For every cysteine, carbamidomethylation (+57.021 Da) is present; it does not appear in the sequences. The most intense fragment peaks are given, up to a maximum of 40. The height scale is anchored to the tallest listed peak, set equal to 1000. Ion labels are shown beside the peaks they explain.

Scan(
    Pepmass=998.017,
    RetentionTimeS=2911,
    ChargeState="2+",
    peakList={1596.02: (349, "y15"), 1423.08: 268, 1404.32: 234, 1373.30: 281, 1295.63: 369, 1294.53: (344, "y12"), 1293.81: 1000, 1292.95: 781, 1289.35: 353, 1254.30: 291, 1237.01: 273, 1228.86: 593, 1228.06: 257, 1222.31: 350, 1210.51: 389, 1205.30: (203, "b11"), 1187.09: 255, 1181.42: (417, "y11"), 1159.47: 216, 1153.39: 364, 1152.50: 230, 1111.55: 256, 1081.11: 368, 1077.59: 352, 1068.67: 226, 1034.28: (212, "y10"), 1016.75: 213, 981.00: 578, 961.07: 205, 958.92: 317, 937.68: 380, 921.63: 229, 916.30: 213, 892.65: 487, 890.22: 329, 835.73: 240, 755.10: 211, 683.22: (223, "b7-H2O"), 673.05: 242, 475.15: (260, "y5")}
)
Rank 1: TQGITSIIFDEVDTGVSGR (probable, 90%)
Modifications: none
Elemental formula: C85H139N23O32
Calculated mass: 1993.9956 Da
Explained intensity: 15%
Cleavages seen: 6 of 18
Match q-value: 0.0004
Source protein: DNA repair protein RecN (C8U37_10989, A0A2T5IKI4)
Position in protein: 455-473
Measured neutral mass: 1994.019 Da

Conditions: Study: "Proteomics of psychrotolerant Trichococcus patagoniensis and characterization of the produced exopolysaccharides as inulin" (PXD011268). organism=Trichococcus patagoniensis. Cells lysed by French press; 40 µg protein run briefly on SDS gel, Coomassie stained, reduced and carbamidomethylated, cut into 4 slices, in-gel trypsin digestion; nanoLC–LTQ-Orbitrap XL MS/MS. Sample details: strain: DSM 18806T; material: cells; treatment: growth at 0 °C; extract: French press lysate, in-gel tryptic digest; fraction: gel slice b. The sample was digested using trypsin. Note that fragmentation was by CID. Fragments were measured at unit resolution, so match them within 0.5 m/z.